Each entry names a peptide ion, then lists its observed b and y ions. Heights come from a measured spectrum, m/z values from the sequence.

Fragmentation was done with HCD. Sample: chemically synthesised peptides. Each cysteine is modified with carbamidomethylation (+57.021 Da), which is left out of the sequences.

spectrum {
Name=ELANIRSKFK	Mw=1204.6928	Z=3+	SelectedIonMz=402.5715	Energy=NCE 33
  147.113;769 [y1]
  243.134;10 [b2]
  294.181;370 [y2]
  333.208;100 [y5++]
  389.750;200 [y6++]
  422.276;20 [y3]
  446.772;480 [y7++]
  482.290;999 [y8++]
  509.308;60 [y4]
  538.832;90 [y9++]
  665.409;90 [y5]
  778.493;70 [y6]
  892.536;50 [y7]
}

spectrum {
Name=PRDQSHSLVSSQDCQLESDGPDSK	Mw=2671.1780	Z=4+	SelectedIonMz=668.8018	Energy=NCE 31
  147.113;160 [y1]
  234.145;320 [y2]
  361.172;40 [b6++]
  369.188;40 [b3]
  404.688;250 [b7++]
  441.553;30 [b12+++]
  446.225;180 [y4]
  461.230;380 [b8++]
  474.219;110 [y9++]
  479.895;120 [b13+++]
  497.247;280 [b4]
  503.246;709 [y5]
  510.765;649 [b9++]
  533.239;40 [b14+++]
  554.281;320 [b10++]
  584.279;100 [b5]
  597.797;220 [b11++]
  618.273;300 [y6]
  661.826;330 [b12++]
  705.305;769 [y7]
  719.339;999 [b13++]
  721.338;170 [b6]
  799.355;210 [b14++]
  808.370;180 [b7]
  834.348;819 [y8]
  863.384;480 [b15++]
  919.926;60 [b16++]
  921.454;120 [b8]
  947.432;490 [y9]
  976.431;40 [y18++]
  984.447;40 [b17++]
  1020.522;210 [b9]
  1075.490;80 [y10]
}

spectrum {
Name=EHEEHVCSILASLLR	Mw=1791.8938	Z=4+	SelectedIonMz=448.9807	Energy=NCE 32
  175.119;410 [y1]
  201.147;70 [y3++]
  267.109;110 [b2]
  288.203;579 [y2]
  331.630;90 [b5++]
  381.164;100 [b6++]
  401.287;340 [y3]
  461.180;250 [b7++]
  488.319;999 [y4]
  504.696;420 [b8++]
  559.356;889 [y5]
  561.238;130 [b9++]
  662.253;120 [b5]
  672.440;150 [y6]
  1008.384;110 [b8]
  1121.468;90 [b9]
}

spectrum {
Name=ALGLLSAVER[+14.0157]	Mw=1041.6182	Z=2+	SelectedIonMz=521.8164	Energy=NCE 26
  185.128;310 [b2]
  189.135;50 [y1]
  242.150;430 [b3]
  318.177;40 [y2]
  344.703;50 [y6++]
  355.234;400 [b4]
  401.245;20 [y7++]
  417.246;110 [y3]
  429.756;20 [y8++]
  468.318;110 [b5]
  486.298;40 [y9++]
  488.283;200 [y4]
  555.350;20 [b6]
  575.315;999 [y5]
  626.387;10 [b7]
  688.399;989 [y6]
  801.483;100 [y7]
  858.504;979 [y8]
}

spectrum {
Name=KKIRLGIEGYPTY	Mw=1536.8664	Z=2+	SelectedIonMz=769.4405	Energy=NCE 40
  182.081;380 [y1]
  257.197;71 [b2]
  283.129;999 [y2]
  370.281;59 [b3]
  380.182;761 [y3]
  498.322;71 [b9++]
  526.382;202 [b4]
  543.245;24 [y4]
  579.853;95 [b10++]
  628.380;36 [b11++]
  696.488;59 [b6]
  809.572;83 [b7]
  938.615;274 [b8]
  995.636;535 [b9]
  1158.699;309 [b10]
  1168.600;59 [y10]
  1281.684;59 [y11]
}

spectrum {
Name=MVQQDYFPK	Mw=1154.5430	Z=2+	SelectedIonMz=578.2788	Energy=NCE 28
  147.113;60 [y1]
  231.116;350 [b2]
  244.166;599 [y2]
  359.175;120 [b3]
  391.234;250 [y3]
  463.224;150 [y7++]
  487.233;20 [b4]
  512.759;70 [y8++]
  554.297;170 [y4]
  602.260;20 [b5]
  669.324;250 [y5]
  765.324;20 [b6]
  797.383;480 [y6]
  912.392;20 [b7]
  925.441;999 [y7]
  1024.510;250 [y8]
}

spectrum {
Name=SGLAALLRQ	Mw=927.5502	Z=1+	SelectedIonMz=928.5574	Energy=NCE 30
  258.145;230 [b3]
  303.178;220 [y2]
  329.182;320 [b4]
  400.219;999 [b5]
  513.303;769 [b6]
  529.346;180 [y4]
  626.387;270 [b7]
  782.488;959 [b8]
}

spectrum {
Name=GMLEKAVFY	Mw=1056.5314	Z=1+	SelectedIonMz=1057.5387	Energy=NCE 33
  189.069;150 [b2]
  302.153;340 [b3]
  431.196;280 [b4]
  559.291;130 [b5]
  627.350;180 [y5]
  630.328;999 [b6]
  729.396;490 [b7]
  756.393;50 [y6]
  876.465;120 [b8]
}

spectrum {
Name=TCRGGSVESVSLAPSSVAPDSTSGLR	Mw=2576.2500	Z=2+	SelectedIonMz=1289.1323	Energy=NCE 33
  175.119;160 [y1]
  262.086;20 [b2]
  288.203;10 [y2]
  345.224;30 [y3]
  418.187;70 [b3]
  432.257;30 [y4]
  533.304;20 [y5]
  619.262;20 [b6]
  620.336;999 [y6]
  718.330;50 [b7]
  735.363;20 [y7]
  832.416;140 [y8]
  847.373;190 [b8]
  903.453;90 [y9]
  934.405;30 [b9]
  1002.521;30 [y10]
  1033.473;50 [b10]
  1089.553;30 [y11]
  1120.505;30 [b11]
  1158.593;50 [y24++]
  1176.585;30 [y12]
  1233.589;70 [b12]
  1238.608;60 [y25++]
  1273.638;290 [y13]
  1304.626;190 [b13]
  1344.675;130 [y14]
  1457.759;20 [y15]
  1488.711;20 [b15]
  1544.792;90 [y16]
  1643.860;20 [y17]
  1674.812;30 [b17]
  1730.892;100 [y18]
  1745.849;70 [b18]
  1859.935;30 [y19]
  1957.928;210 [b20]
}

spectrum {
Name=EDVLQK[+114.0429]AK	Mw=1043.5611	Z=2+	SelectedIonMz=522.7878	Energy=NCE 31
  147.113;120 [y1]
  218.150;220 [y2]
  245.077;679 [b2]
  344.145;350 [b3]
  351.219;120 [y5++]
  400.753;40 [y6++]
  460.288;769 [y3]
  585.288;10 [b5]
  588.346;889 [y4]
  701.430;999 [y5]
  800.499;260 [y6]
  898.463;10 [b7]
  915.526;60 [y7]
}

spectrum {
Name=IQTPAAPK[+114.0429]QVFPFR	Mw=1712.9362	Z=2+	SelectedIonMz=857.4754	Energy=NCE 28
  175.119;30 [y1]
  242.150;430 [b2]
  322.187;20 [y2]
  343.198;300 [b3]
  419.240;240 [y3]
  511.287;30 [b5]
  566.309;140 [y4]
  566.817;360 [y8++]
  582.325;90 [b6]
  602.335;200 [y9++]
  637.854;30 [y10++]
  665.377;50 [y5]
  686.380;999 [y11++]
  736.904;529 [y12++]
  793.436;70 [y6]
  800.933;40 [y13++]
  921.515;10 [b8]
  1035.573;20 [y7]
  1132.626;849 [y8]
  1148.642;20 [b10]
  1203.663;240 [y9]
  1274.700;100 [y10]
  1295.711;30 [b11]
  1371.753;729 [y11]
  1472.801;250 [y12]
}

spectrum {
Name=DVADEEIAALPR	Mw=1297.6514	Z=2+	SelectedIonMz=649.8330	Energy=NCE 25
  175.119;40 [y1]
  215.103;779 [b2]
  272.172;769 [y2]
  286.140;270 [b3]
  385.256;529 [y3]
  401.167;190 [b4]
  449.753;20 [y8++]
  456.293;529 [y4]
  527.330;999 [y5]
  530.209;160 [b5]
  542.785;80 [y10++]
  592.320;10 [y11++]
  640.414;539 [y6]
  659.252;260 [b6]
  769.457;420 [y7]
  772.336;140 [b7]
  843.373;110 [b8]
  898.499;260 [y8]
  914.410;160 [b9]
  1013.526;400 [y9]
  1027.494;60 [b10]
  1084.563;519 [y10]
}